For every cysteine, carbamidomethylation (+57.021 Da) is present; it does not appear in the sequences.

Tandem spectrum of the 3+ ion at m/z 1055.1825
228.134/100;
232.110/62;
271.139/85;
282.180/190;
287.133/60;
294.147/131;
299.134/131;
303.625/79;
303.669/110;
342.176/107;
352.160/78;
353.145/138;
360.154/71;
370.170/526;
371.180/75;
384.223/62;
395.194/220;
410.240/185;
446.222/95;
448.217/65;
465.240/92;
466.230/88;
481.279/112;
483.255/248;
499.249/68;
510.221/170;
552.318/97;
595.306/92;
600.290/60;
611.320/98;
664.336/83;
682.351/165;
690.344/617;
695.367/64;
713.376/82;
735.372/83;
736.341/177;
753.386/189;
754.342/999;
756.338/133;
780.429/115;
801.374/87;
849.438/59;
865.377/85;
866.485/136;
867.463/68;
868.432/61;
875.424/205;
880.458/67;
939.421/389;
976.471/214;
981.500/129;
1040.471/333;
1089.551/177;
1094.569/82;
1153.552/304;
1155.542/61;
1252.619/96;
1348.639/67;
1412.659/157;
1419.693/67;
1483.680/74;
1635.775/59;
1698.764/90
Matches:
1) SNPAIQAAIDLTAGAAGGTACVLTGQPFDTM[Oxidation]K: 0.99
Molecular formula: C134H219N37O47S2
Bond coverage: 17 of 31
Protein: Mitochondrial ornithine transporter 1 (SLC25A15, Q9Y619)
Protein positions: 3-34
Neutral mass: 3162.526 Da
Fragment annotation: 294.147: y(2) +M[Oxidation]K, 395.194: y(3) +T, 510.221: y(4) +D, 754.342: y(6) +PF, 939.421: y(8) +GQ, 1040.471: y(9) +T, 1153.552: y(10) +L, 1252.619: y(11) +V, 1412.659: y(12) +C, 1483.680: y(13) +A, 1698.764: y(16) +GGT, 299.134: b(3) +SNP, 370.170: b(4) +A, 483.255: b(5) +I, 682.351: b(7) +QA, 753.386: b(8) +A, 981.500: b(10) +ID, 446.222: y(4)-CH4SO, 690.344: y(6)-CH4SO, 865.377: y(7)-NH3, 875.424: y(8)-CH4SO, 976.471: y(9)-CH4SO, 1089.551: y(10)-CH4SO, 1419.693: y(13)-CH4SO, 352.160: b(4)-H2O, 353.145: b(4)-NH3, 465.240: b(5)-H2O, 466.230: b(5)-NH3, 664.336: b(7)-H2O, 735.372: b(8)-H2O, 849.438: b(9)-NH3, 271.139: a(3), 342.176: a(4), 282.180: int. PAI, 287.133: int. TGQ, 360.154: int. PFD, 384.223: int. AIQA, 410.240: int. PAIQ

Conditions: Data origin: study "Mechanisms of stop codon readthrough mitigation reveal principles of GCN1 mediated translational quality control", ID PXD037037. The study's record names Caenorhabditis elegans and Homo sapiens. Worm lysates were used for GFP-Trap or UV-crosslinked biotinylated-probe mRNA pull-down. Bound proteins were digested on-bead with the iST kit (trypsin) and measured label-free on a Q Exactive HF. The peptides result from digestion with trypsin. Mass spectrometer Q Exactive HF, fragmentation HCD.